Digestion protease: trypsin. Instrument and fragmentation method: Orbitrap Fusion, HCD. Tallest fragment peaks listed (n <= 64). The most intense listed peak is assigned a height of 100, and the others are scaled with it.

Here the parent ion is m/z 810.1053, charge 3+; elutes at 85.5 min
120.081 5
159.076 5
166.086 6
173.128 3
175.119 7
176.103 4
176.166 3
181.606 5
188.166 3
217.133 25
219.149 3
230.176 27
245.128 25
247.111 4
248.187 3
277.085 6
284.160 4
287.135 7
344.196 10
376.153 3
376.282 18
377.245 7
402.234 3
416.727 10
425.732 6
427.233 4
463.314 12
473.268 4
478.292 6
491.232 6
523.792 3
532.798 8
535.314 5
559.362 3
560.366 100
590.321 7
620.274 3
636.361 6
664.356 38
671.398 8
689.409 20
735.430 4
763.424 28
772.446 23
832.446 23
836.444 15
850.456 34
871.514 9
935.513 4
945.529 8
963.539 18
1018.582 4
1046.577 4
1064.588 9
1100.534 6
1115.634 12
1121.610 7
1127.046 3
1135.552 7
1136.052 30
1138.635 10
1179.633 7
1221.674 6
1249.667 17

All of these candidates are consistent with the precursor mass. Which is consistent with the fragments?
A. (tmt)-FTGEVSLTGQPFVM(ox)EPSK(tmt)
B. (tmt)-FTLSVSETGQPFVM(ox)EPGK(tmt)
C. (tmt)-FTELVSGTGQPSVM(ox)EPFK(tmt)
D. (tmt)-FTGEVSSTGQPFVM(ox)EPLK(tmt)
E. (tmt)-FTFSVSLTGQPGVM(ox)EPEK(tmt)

(A)
Compare the matched b and y ions: 18 for A, 3 for B, 9 for C, 7 for D and 3 for E.

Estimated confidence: 99%
Peak annotations: 560.37 (y3), 664.36 (b4), 850.46 (b6), 763.42 (b5), 217.13 (int(PF-CO)), 245.13 (int(PF)), 772.45 (y5-CH4SO), 832.45 (b6-H2O), 689.41 (y4), 963.54 (b7), 376.28 (y1), 1249.67 (b10), 836.44 (y5), 1115.63 (y8-CH4SO), 463.31 (y2), 344.20 (int(PFV)), 871.51 (y6-CH4SO), 1064.59 (b8), 945.53 (b7-H2O), 532.80 (y7-H2O^2+), 671.40 (y4-H2O), 377.25 (b1), 287.14 (int(TGQ)), 590.32 (y8^2+), 1179.63 (y8), 1121.61 (b9), 478.29 (b2), 491.23 (int(PFVM(ox))), 1221.67 (a10), 277.09 (int(M(ox)E)), 636.36 (a4), 120.08 (F immonium), 159.08 (int(TG)), 535.31 (b3), 735.43 (a5), 935.51 (y6), 247.11 (int(VM(ox))), 1018.58 (y7-CH4SO), 1046.58 (b8-H2O), 376.15 (int(VM(ox)E))